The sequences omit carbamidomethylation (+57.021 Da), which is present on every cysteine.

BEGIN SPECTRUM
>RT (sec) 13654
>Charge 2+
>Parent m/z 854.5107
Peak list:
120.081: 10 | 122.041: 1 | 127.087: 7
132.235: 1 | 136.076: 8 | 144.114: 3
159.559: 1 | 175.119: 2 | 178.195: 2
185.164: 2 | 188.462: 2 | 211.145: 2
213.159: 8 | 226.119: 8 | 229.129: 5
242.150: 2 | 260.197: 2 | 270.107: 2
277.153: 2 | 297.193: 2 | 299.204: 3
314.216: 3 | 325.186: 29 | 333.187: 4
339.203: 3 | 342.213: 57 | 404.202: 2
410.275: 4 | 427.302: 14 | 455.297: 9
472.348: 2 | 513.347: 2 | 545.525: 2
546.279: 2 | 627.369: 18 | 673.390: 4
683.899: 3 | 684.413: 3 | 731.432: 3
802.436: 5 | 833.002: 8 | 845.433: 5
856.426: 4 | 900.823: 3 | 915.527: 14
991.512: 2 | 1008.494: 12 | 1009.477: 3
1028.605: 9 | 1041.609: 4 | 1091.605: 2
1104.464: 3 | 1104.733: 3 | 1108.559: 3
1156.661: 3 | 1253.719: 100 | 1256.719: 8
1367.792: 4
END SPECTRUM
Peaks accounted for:
y1 +R	175.119
y3 +SA	333.187
y6 +NLL	673.390
y7 +E	802.436
y8 +L	915.527
y9 +I	1028.605
y10 +Q	1156.661
y11 +P	1253.719
y11 2+	627.369
y12 2+ +L	683.899
b2 +(+43.01)-KG	229.129
b3 +L	342.213
b4 +L	455.297
y13-H2O 2+	731.432
b3-NH3	325.186
a1	144.114
a3	314.216
a4	427.302
int LP	211.145
int PQ	226.119
int QI	242.150
int LPQ	339.203
Shortlist:
  (+43.01)-KGLLPQILENLLSAR, 95%
Mods: carbamylation on the N-terminus | Chemical formula: C76H134N22O22 | Calculated monoisotopic mass: 1707.0043 Da | Mass error: +1.5 ppm | Cleavages seen: 10 of 14 | Protein: DNA polymerase delta catalytic subunit (POLD1, P28340) | Protein positions: 653-667 | Measured neutral mass: 1707.007 Da | Stretches of unproven order: K1-G2, N10-L12, S13-A14

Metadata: Source organism: Homo sapiens. Conditions of this sample: strain: LoVo. Protein digestion was performed with trypsin. Ions fragmented via HCD.